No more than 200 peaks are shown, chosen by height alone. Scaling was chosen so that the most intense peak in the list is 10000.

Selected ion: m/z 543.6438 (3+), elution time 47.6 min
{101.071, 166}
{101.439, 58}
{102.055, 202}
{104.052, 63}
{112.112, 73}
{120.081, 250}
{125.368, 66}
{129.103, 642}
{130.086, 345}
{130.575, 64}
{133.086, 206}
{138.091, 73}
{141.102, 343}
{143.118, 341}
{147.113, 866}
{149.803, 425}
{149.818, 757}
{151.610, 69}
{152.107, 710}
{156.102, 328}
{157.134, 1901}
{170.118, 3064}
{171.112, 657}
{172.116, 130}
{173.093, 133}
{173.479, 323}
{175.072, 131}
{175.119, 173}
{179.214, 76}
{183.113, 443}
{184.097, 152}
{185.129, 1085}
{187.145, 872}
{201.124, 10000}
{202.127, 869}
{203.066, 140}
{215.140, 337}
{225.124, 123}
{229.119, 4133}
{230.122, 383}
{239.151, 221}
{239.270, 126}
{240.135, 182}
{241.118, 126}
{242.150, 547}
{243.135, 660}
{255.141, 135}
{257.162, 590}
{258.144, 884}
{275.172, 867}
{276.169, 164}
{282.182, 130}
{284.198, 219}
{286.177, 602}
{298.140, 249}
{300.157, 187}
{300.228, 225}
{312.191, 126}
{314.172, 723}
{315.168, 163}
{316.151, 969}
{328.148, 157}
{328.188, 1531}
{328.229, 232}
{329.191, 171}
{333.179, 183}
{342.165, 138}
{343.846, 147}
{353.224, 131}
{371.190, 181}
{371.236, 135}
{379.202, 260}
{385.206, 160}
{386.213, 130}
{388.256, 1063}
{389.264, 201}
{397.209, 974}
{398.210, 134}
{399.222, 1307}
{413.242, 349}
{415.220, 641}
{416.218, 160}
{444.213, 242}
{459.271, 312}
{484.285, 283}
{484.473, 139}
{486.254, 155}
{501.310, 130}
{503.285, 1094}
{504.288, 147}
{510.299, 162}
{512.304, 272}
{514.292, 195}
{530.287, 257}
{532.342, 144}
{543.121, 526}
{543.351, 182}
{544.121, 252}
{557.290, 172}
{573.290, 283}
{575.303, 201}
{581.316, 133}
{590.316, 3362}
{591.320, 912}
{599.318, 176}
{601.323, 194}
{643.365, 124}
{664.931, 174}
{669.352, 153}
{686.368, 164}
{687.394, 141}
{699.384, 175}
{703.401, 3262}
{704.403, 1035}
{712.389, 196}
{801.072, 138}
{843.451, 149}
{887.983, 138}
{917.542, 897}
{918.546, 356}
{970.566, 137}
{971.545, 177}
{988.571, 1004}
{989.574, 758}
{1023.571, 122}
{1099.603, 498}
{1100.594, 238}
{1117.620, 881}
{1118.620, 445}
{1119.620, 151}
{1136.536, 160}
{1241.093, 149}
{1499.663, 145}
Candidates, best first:
- DLVAIEAK[hydroxyisobutyryl]LSDLQK (90%)
Elemental formula: C72H125N17O25 | Calculated monoisotopic mass: 1627.9033 Da | Share of listed intensity explained: 75% | Bond coverage: 12 of 13 | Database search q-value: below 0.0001 | Taxon: Mus musculus | Precursor neutral mass: 1627.910 Da
Fragment annotation: 147.113 = y1, 275.172 = y2, 138.091 = y2²⁺, 388.256 = y3, 503.285 = y4, 590.316 = y5, 703.401 = y6, 917.542 = y7, 459.271 = y7²⁺, 988.571 = y8, 1117.620 = y9, 229.119 = b2, 328.188 = b3, 399.222 = b4, 512.304 = b5, 712.389 = b7, 129.103 = y1-H2O, 130.086 = y1-NH3, 257.162 = y2-H2O, 258.144 = y2-NH3, 486.254 = y4-NH3, 573.290 = y5-NH3, 686.368 = y6-NH3, 970.566 = y8-H2O, 971.545 = y8-NH3, 1099.603 = y9-H2O, 201.124 = a2, 143.118 = internal VA-CO, 157.134 = internal AI-CO, 171.112 = internal VA, 175.072 = internal SD-CO, 185.129 = internal AI, 203.066 = internal SD, 215.140 = internal IE-CO, 225.124 = internal IE-H2O, 242.150 = internal LQ, 243.135 = internal IE, 284.198 = internal LVA, 286.177 = internal AK[hydroxyisobutyryl], 298.140 = internal LSD-H2O, 314.172 = internal AIE, 316.151 = internal LSD, 397.209 = internal EAK[hydroxyisobutyryl]-H2O, 413.242 = internal VAIE, 415.220 = internal EAK[hydroxyisobutyryl], 444.213 = internal SDLQ, 530.287 = internal K[hydroxyisobutyryl]LSD, 101.071 = Q immonium, 102.055 = E immonium, 172.116 = internal VA+i, 202.127 = a2+i, 230.122 = b2+i, 329.191 = b3+i, 398.210 = internal EAK[hydroxyisobutyryl]-H2O+i, 504.288 = y4+i, 591.320 = y5+i, 704.403 = y6+i, 918.546 = y7+i, 989.574 = y8+i, 1118.620 = y9+i, 1119.620 = y9+2i

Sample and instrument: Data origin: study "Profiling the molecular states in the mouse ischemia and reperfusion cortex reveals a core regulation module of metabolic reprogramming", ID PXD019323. The sample under study is from Mus musculus. Enzyme: trypsin. Recorded with HCD fragmentation (instrument: Q Exactive Plus).